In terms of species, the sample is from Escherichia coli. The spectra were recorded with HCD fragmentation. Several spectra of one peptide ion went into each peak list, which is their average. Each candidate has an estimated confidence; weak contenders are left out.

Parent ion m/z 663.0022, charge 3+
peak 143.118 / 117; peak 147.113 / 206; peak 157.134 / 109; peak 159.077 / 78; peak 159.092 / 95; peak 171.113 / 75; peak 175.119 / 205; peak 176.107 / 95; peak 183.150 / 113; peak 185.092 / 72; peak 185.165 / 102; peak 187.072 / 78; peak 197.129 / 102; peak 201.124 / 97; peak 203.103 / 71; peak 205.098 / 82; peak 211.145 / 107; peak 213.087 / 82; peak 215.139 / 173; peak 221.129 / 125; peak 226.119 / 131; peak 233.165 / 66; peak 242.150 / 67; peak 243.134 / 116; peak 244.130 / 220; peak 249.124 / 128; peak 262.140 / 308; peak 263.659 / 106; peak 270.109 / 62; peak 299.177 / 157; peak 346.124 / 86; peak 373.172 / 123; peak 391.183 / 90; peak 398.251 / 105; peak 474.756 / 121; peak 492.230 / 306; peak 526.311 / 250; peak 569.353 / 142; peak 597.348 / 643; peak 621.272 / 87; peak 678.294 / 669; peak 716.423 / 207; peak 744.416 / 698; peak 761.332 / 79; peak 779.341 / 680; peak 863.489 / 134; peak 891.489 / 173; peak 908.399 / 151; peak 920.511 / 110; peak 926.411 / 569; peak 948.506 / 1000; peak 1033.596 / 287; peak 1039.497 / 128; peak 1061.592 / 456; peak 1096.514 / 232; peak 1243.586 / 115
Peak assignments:
- 147.113: y1
- 262.140: y2
- 391.183: y3
- 492.230: y4
- 621.272: y5
- 678.294: y6
- 779.341: y7
- 926.411: y8
- 1039.497: y9
- 1096.514: y10
- 1243.586: y11
- 398.251: b3
- 526.311: b4
- 263.659: b4 2+
- 597.348: b5
- 299.177: b5 2+
- 744.416: b6
- 891.489: b7
- 948.506: b8
- 474.756: b8 2+
- 1061.592: b9
- 244.130: y2-H2O
- 373.172: y3-H2O
- 761.332: y7-H2O
- 908.399: y8-H2O
- 569.353: a5
- 716.423: a6
- 863.489: a7
- 920.511: a8
- 1033.596: a9
- 143.118: internal GL-CO
- 159.077: internal TG
- 171.113: internal GL
- 187.072: internal GE
- 205.098: internal FG
- 221.129: internal FT-CO
- 242.150: internal IQ
- 249.124: internal FT
- 346.124: internal TED
Peptide: RIQQAFFGLFTGETEDK [very strong, 99%]
PTMs: none; Matched intensity: 84%; Bonds covered: 14 of 16; Order not fixed by the main ion series: R1-Q3